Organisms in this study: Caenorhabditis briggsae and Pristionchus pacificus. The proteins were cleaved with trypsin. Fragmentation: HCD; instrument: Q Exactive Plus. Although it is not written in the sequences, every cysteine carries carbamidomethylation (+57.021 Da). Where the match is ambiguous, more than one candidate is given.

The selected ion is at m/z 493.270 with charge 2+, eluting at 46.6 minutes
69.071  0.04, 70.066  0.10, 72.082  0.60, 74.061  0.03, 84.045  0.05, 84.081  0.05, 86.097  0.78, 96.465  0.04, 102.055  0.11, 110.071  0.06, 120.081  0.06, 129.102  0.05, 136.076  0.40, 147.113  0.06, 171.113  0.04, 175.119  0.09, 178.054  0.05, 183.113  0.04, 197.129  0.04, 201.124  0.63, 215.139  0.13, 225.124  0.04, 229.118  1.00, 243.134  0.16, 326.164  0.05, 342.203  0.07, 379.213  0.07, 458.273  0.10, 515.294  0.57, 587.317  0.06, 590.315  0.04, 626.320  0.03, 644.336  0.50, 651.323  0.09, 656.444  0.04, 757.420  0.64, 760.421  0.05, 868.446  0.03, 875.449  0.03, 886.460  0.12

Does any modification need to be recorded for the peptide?
No, none to report.

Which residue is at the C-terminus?
Arginine, i.e. R.

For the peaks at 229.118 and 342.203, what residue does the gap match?
Between the peaks lies a gap of 113.085, matching leucine or isoleucine (L/I), for which the residue mass is 113.084.

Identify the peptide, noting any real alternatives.
- VEIEGPSVR (prob. 0.99)

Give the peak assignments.
70.066 immonium P; 72.082 immonium V; 84.045 immonium E-H2O; 86.097 immonium L/I; 102.055 immonium E; 175.119 y_1; 201.124 a_2; 215.139 internal EI-CO; 225.124 internal EI-H2O; 229.118 b_2; 243.134 internal EI; 342.203 b_3; 379.213 y_7(2+); 458.273 y_4; 515.294 y_5; 626.320 y_6-H2O; 644.336 y_6; 757.420 y_7; 868.446 y_8-H2O; 886.460 y_8

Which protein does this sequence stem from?
Basement membrane-specific heparan sulfate proteoglycan core protein (WBGene00099475, A0A8R1YA67, Pristionchus pacificus), residues 2901 to 2909.

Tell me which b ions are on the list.
b2 and b3.